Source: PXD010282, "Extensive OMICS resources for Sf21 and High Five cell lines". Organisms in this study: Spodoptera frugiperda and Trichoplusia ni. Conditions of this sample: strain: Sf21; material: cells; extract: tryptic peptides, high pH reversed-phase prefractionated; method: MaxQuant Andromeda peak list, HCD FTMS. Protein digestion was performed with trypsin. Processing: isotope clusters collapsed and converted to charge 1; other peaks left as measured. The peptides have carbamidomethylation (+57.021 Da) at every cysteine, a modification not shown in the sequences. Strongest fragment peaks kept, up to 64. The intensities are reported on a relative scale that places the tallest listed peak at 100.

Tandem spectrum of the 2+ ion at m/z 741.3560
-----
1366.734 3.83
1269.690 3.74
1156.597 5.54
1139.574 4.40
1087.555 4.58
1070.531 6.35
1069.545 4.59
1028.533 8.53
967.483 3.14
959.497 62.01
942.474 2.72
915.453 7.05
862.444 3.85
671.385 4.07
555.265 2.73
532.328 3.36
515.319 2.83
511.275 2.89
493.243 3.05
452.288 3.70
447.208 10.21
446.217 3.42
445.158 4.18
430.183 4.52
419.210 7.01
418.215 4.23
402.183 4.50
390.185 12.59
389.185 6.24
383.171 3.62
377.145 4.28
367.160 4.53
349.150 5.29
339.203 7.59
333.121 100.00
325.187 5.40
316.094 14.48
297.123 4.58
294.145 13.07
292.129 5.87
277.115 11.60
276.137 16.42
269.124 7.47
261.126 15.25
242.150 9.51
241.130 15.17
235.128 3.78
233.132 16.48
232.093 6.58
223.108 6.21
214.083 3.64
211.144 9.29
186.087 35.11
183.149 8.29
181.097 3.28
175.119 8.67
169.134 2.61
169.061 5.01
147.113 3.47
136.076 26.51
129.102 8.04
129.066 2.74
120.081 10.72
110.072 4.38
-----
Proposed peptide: SGSYQPSNELMLR
Match confidence: 99%
Also possible: nothing close
Modified residues: none | Chemical formula: C62H100N18O22S | Theoretical neutral mass: 1480.6980 Da | Precursor mass error: -0.4 ppm | Share of listed intensity explained: 24%
Annotated peaks:
-----
1366.734 3.83 (n/a)
1269.690 3.74 (n/a)
1156.597 5.54 (n/a)
1139.574 4.40 (n/a)
1087.555 4.58 (y9+)
1070.531 6.35 (y9-NH3+)
1069.545 4.59 (y9-H2O+)
1028.533 8.53 (n/a)
967.483 3.14 (n/a)
959.497 62.01 (y8+)
942.474 2.72 (y8-NH3+)
915.453 7.05 (n/a)
862.444 3.85 (y7+)
671.385 4.07 (n/a)
555.265 2.73 (n/a)
532.328 3.36 (y4+)
515.319 2.83 (n/a)
511.275 2.89 (n/a)
493.243 3.05 (n/a)
452.288 3.70 (n/a)
447.208 10.21 (n/a)
446.217 3.42 (n/a)
445.158 4.18 (n/a)
430.183 4.52 (n/a)
419.210 7.01 (n/a)
418.215 4.23 (n/a)
402.183 4.50 (n/a)
390.185 12.59 (n/a)
389.185 6.24 (int YQP)
383.171 3.62 (n/a)
377.145 4.28 (b4-H2O+)
367.160 4.53 (n/a)
349.150 5.29 (n/a)
339.203 7.59 (n/a)
333.121 100.00 (n/a)
325.187 5.40 (n/a)
316.094 14.48 (n/a)
297.123 4.58 (n/a)
294.145 13.07 (n/a)
292.129 5.87 (n/a)
277.115 11.60 (n/a)
276.137 16.42 (n/a)
269.124 7.47 (n/a)
261.126 15.25 (n/a)
242.150 9.51 (n/a)
241.130 15.17 (n/a)
235.128 3.78 (n/a)
233.132 16.48 (n/a)
232.093 6.58 (b3+)
223.108 6.21 (n/a)
214.083 3.64 (b3-H2O+)
211.144 9.29 (n/a)
186.087 35.11 (n/a)
183.149 8.29 (n/a)
181.097 3.28 (n/a)
175.119 8.67 (y1+)
169.134 2.61 (n/a)
169.061 5.01 (n/a)
147.113 3.47 (n/a)
136.076 26.51 (immonium Y)
129.102 8.04 (n/a)
129.066 2.74 (n/a)
120.081 10.72 (n/a)
110.072 4.38 (n/a)
-----